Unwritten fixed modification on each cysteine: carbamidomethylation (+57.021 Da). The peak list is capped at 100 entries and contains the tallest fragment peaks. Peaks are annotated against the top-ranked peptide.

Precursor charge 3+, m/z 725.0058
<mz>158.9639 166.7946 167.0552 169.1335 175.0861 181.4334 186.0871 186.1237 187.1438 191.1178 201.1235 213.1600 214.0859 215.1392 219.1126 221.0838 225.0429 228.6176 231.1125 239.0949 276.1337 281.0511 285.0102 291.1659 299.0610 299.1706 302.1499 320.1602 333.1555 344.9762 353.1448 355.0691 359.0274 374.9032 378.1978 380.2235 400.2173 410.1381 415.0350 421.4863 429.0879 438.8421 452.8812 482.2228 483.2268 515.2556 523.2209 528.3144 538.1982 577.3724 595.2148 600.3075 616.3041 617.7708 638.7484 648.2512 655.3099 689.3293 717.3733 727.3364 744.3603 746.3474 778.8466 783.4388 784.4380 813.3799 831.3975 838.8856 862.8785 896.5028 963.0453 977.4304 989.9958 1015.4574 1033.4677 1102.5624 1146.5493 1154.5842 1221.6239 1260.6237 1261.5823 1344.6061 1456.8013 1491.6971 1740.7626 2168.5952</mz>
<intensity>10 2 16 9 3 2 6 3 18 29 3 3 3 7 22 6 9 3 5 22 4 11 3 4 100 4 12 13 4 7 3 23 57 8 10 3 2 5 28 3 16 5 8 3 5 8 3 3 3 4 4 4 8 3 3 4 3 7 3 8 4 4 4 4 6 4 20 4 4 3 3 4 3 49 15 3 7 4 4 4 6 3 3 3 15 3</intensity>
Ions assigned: {"1015.46": "y9-H2O+", "191.12": "a2+", "219.11": "b2+", "831.40": "y8+", "1033.47": "y9+", "1740.76": "y15+", "320.16": "b3+", "302.15": "b3-H2O+", "378.20": "y4+", "727.34": "y7-NH3+", "616.30": "y6+", "515.26": "y5+", "1146.55": "y10+", "1261.58": "y11+", "410.14": "internal-FM(ox)D", "299.17": "internal-LGQ", "600.31": "b6-H2O+", "333.16": "internal-GQF", "744.36": "y7+", "813.38": "y8-H2O+", "291.17": "y3+", "538.20": "internal-QFM(ox)D", "523.22": "internal-FM(ox)DI", "400.22": "internal-TLGQ"}
Candidate peptides:
#1 AFTLGQFM(ox)DIW(ox)SQTHSGSK	high, 90%
Calculated monoisotopic mass: 2171.9946 Da | Error: +0.4 ppm | Share of listed intensity explained: 33% | Cleavages seen: 12 of 18 | Species: Nitrososphaera viennensis | Neutral mass: 2171.996 Da

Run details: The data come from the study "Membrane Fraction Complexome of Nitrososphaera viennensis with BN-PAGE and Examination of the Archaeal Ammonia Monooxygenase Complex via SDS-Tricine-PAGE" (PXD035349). Sample organism: Nitrososphaera viennensis EN76. Sample conditions: strain: EN76; material: membrane fraction; medium: freshwater medium with ammonium chloride and pyruvate; setting: continuous bioreactor culture; extract: n-dodecyl-beta-D-maltoside solubilised membrane proteins, gel bands. Cleavage enzyme: trypsin. For these measurements the instrument was Q Exactive HF. Fragments with a clear isotope pattern were recalculated as singly charged ions.